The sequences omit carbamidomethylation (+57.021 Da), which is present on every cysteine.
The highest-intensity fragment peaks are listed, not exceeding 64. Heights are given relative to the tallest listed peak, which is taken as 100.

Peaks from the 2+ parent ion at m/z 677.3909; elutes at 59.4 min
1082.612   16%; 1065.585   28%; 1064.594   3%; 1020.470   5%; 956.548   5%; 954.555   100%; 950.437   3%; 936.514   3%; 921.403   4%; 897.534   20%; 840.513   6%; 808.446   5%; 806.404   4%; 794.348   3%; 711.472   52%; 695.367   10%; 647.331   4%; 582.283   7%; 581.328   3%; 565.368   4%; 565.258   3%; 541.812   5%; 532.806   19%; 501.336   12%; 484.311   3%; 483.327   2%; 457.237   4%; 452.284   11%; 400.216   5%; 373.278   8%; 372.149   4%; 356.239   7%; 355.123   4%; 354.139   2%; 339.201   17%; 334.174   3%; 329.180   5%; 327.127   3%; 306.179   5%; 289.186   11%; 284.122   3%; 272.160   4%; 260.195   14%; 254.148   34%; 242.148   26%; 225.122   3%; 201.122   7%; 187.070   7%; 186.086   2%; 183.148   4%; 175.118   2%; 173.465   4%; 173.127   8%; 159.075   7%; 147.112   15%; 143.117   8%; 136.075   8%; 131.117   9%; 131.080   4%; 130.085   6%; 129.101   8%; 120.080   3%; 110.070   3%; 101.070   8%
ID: ASLQGGEPIQIIK
Posterior probability: 0.99
Modified residues: none
Molecular formula: C60H104N16O19
Theoretical neutral mass: 1352.7664 Da
Mass error: +0.7 ppm
Share of listed intensity explained: 79%
Bonds covered: 10 of 12
From protein: Nidogen-1 (H4Q32_009617, A0ABQ8M5G1)
Organism: Labeo rohita
Precursor neutral mass: 1352.767 Da
Residues whose order the peaks leave open: A1-S2, P8-I9
Peak annotations: imm. Q = 101.07, y1-H2O = 129.10, y1-NH3 = 130.09, a2 = 131.08, y1 = 147.11, b2 = 159.08, int(SL-CO) = 173.13, int(QG) = 186.09, int(GE) = 187.07, int(SL) = 201.12, int(LQ) = 242.15, b3-H2O = 254.15, y2 = 260.20, b3 = 272.16, int(GEP) = 284.12, int(SLQ) = 329.18, int(PIQ) = 339.20, y6 2+ = 356.24, int(QGGE) = 372.15, y3 = 373.28, b4 = 400.22, int(PIQI) = 452.28, b5 = 457.24, y4-H2O = 483.33, y4-NH3 = 484.31, y4 = 501.34, y10-H2O 2+ = 532.81, y10 2+ = 541.81, int(PIQII) = 565.37, y6 = 711.47, y7 = 840.51, y8 = 897.53, y9 = 954.56, y10-H2O = 1064.59, y10-NH3 = 1065.59, y10 = 1082.61

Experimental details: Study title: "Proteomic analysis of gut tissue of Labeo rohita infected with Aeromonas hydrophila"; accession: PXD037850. The sample material stems from Labeo rohita. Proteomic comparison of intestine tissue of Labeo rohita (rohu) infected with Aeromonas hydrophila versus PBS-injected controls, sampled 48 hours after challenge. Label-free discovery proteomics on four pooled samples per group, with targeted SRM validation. Recorded for this sample: material: intestine tissue; treatment: vehicle (PBS injection); time: 48 hours post infection. Protease: trypsin. Data were collected with HCD fragmentation on Orbitrap Fusion.